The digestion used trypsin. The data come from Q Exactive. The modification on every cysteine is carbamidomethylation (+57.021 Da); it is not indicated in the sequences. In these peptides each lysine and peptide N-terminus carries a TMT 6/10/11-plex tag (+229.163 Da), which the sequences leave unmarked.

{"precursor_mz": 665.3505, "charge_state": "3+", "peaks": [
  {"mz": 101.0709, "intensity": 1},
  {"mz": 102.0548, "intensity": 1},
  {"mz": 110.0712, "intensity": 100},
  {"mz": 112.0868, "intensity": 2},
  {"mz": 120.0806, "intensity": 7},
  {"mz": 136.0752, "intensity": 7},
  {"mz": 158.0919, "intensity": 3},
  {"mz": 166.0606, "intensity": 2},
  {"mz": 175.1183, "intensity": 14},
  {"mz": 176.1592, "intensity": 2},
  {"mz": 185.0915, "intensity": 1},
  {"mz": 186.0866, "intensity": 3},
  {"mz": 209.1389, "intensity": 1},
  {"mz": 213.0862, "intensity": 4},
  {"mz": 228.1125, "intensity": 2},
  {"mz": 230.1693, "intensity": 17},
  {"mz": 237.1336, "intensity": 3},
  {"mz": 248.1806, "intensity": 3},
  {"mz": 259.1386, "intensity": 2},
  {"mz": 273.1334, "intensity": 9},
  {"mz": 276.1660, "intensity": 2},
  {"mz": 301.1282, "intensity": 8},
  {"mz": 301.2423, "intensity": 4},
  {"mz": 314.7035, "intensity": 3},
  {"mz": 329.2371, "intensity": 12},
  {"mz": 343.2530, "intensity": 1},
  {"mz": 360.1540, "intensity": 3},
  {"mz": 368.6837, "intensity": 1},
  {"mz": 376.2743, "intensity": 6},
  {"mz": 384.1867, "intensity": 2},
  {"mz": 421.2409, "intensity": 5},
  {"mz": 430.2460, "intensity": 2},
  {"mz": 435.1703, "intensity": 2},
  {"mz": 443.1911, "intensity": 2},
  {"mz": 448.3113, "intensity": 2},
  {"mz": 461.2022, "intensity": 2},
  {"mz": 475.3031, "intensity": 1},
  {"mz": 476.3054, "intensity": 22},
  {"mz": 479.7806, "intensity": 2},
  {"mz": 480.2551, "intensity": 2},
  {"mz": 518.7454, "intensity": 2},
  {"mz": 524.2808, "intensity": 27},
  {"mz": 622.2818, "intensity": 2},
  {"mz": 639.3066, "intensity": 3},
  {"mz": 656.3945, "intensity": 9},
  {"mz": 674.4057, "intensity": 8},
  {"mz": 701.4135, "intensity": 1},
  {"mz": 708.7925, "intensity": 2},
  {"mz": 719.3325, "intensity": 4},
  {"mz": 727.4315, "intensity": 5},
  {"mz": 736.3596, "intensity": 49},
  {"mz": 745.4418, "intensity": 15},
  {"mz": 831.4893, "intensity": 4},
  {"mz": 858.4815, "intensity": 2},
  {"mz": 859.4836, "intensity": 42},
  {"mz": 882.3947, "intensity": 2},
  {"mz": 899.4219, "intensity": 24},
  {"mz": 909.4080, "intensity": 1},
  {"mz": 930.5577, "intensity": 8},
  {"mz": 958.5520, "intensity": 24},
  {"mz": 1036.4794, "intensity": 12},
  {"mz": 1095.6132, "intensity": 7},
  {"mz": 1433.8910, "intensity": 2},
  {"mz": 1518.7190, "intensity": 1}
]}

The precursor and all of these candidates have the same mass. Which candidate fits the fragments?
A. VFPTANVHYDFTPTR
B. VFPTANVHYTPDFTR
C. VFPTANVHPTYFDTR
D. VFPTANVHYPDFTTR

D, peptide VFPTANVHYPDFTTR. How many b and y ions match? 15 for A, 15 for B, 13 for C and 17 for D.

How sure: 0.99
Matched peaks: 110.0712 is Imm-H, 112.0868 is Imm-R-NH3, 120.0806 is Imm-F, 136.0752 is Imm-Y, 158.0919 is y1-NH3, 175.1183 is y1, 185.0915 is PD-CO internal, 186.0866 is AN internal, 209.1389 is VH-CO internal, 213.0862 is PD internal, 230.1693 is cleaved tag, 237.1336 is VH internal, 259.1386 is y2-NH3, 273.1334 is HY-CO internal, 276.1660 is y2, 301.1282 is HY internal, 301.2423 is a1, 329.2371 is b1, 360.1540 is PDF internal, 368.6837 is y6^2, 384.1867 is PTAN internal, 448.3113 is a2, 461.2022 is PDFT internal, 476.3054 is b2, 518.7454 is y8^2, 524.2808 is y4, 622.2818 is y5-NH3, 639.3066 is y5, 656.3945 is b4-H2O, 674.4057 is b4, 719.3325 is y6-NH3, 727.4315 is b5-H2O, 736.3596 is y6, 745.4418 is b5, 831.4893 is a6, 859.4836 is b6, 882.3947 is y7-NH3, 899.4219 is y7, 930.5577 is a7, 958.5520 is b7, 1036.4794 is y8, 1095.6132 is b8, 1518.7190 is y13